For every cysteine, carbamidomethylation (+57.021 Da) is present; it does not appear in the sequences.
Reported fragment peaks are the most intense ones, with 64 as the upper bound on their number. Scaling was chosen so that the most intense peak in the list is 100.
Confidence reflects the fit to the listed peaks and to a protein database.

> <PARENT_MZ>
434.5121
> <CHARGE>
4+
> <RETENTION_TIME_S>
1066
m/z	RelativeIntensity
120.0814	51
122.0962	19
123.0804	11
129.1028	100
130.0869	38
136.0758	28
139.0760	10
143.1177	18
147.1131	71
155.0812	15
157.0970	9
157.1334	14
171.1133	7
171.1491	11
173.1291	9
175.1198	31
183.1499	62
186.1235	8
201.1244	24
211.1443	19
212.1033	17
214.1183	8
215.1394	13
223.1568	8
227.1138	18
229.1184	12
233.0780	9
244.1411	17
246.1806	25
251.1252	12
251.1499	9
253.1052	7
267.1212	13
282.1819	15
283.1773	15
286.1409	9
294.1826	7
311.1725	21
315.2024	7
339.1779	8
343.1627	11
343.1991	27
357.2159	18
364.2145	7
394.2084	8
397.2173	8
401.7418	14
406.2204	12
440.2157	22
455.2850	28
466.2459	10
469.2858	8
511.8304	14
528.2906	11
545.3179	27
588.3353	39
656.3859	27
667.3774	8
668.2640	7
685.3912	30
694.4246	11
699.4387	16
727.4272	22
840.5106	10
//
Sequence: SRIGNKPIAIPGGVEVK (99%)
PTMs: none
Elemental formula: C77H135N23O22
Monoisotopic mass: 1734.0152 Da
Matched intensity: 46%
Bond coverage: 8 of 16
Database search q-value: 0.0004
From protein: Large ribosomal subunit protein uL6 (rplF, A0A0K2G9V7)
Species: Nitrospira moscoviensis
Residues whose order the peaks leave open: S1-R2, I3-N5, P7-A9, G12-E15
Interpreted peaks: y1-H2O at 129.1028 | y1-NH3 at 130.0869 | y1 at 147.1131 | PGG internal at 212.1033 | GGV internal at 214.1183 | b2-NH3 at 227.1138 | b2 at 244.1411 | y2 at 246.1806 | PIA internal at 282.1819 | GVE internal at 286.1409 | PGGV internal at 311.1725 | GGVE internal at 343.1627 | y7 2+ at 343.1991 | y3-H2O at 357.2159 | b4-NH3 at 397.2173 | PGGVE internal at 440.2157 | b9 2+ at 469.2858 | b5 at 528.2906 | y6 at 588.3353 | b6 at 656.3859 | y7-H2O at 667.3774 | y7 at 685.3912

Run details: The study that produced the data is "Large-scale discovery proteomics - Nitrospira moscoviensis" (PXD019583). The sample was obtained from Nitrospira moscoviensis. Experimental condition: strain: M-1; genome: NZ_CP011801.1; material: cells; medium: NOB mineral salts medium with nitrite; setting: membrane bioreactor, steady state; extract: membrane protein fraction (DDM solubilised). Proteins were proteolysed with trypsin. MS/MS acquired on Q Exactive.